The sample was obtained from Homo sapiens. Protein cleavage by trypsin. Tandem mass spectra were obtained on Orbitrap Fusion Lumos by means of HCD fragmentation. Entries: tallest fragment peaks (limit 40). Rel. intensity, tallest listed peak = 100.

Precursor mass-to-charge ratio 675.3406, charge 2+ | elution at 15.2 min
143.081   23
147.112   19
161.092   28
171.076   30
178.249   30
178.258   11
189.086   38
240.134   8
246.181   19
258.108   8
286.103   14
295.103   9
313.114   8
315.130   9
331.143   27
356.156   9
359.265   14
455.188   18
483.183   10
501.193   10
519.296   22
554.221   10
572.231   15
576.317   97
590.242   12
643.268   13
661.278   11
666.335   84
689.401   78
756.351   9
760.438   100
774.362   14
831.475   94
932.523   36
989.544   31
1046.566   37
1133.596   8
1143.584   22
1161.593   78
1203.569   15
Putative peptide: EHVRDHGC[Carbamidomethyl]IVK [about even, 50%] or EHVDRHGC[Carbamidomethyl]IVK [less likely, 25%]
These differ by one swap of neighbours.
Peak identities (first sequence): y1 147.112, y2 246.181, int(GC[Carbamidomethyl]I) 331.143, y3 359.265, y4 519.296, y5 576.317, p-H2O²⁺ 666.335, b6-H2O 756.351, b6 774.362, b10 1203.569